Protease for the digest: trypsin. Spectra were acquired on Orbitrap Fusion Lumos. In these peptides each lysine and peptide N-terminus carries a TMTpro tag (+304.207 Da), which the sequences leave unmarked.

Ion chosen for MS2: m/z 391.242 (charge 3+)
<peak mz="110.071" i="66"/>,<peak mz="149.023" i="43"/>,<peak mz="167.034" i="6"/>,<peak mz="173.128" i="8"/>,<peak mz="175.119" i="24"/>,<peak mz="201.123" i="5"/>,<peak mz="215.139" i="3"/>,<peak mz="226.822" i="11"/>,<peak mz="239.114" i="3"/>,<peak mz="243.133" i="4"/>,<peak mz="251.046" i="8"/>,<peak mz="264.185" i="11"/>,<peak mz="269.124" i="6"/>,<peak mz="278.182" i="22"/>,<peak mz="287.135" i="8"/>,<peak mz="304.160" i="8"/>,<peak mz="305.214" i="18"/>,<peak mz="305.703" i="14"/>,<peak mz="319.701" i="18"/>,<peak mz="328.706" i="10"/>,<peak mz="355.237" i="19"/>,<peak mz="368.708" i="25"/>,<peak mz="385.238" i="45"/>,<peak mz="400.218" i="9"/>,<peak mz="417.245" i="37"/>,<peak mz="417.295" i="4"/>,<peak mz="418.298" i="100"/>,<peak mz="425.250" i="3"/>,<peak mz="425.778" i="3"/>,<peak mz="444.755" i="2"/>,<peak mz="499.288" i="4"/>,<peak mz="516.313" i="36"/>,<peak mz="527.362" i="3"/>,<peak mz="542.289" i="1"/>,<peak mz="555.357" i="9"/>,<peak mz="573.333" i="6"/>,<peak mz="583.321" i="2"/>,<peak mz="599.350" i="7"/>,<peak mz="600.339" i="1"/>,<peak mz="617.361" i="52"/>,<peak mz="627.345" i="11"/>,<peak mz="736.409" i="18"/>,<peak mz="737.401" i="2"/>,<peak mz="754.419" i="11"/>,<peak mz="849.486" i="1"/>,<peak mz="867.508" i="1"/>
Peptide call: LHTVLER (0.99)
Modified residues: only the fixed ones; Intensity explained: 79%; Bonds covered: 6 of 6; Order not fixed by the main ion series: none
Peak annotations: imm H at 110.071, int(TV-CO) at 173.128, y1+ at 175.119, int(TV) at 201.123, int(LE-CO) at 215.139, int(HT) at 239.114, int(LE) at 243.133, b2++ at 278.182, y2-NH3+ at 287.135, y2+ at 304.160, cleaved tag at 305.214, b3-H2O++ at 319.701, b3++ at 328.706, y6-H2O++ at 368.708, precursor-H2O+++ at 385.238, y3-NH3+ at 400.218, y3+ at 417.245, b1+ at 418.298, b5-H2O++ at 425.778, y4-NH3+ at 499.288, y4+ at 516.313, a2+ at 527.362, b2+ at 555.357, y5-H2O+ at 599.350, y5-NH3+ at 600.339, y5+ at 617.361, y6-H2O+ at 736.409, y6+ at 754.419